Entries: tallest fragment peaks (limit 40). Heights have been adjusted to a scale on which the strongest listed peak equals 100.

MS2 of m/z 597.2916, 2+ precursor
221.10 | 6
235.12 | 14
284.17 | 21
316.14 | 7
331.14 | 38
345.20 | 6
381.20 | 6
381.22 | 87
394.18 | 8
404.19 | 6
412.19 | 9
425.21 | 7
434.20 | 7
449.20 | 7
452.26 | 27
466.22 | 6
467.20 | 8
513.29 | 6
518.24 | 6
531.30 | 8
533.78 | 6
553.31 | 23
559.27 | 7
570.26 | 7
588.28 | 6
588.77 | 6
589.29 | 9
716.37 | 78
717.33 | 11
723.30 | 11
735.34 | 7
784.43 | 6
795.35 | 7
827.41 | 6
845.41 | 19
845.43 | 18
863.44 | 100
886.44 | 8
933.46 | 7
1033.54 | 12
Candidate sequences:
1. C(+57.02)GIFYTAPHK - 99%
Modified residues: carbamidomethylation on C1
Precursor mass error: -1.1 ppm
Bond coverage: 7 of 9
Fragment matches: {"y2": 284.17, "y3": 381.22, "y4": 452.26, "y5": 553.31, "y6": 716.37, "y7": 863.44, "y9": 1033.54, "b3": 331.14, "y7-18": 845.43, "b7-18": 795.35, "parent-18^2+": 588.28, "parent-17^2+": 588.77, "internal PH": 235.12}

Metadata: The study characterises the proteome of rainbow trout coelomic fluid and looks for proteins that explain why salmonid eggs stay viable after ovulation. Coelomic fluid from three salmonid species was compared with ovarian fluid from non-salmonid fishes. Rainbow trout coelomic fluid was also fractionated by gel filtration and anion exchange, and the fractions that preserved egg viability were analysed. Proteins were proteolysed with trypsin. Instrument = timsTOF Pro.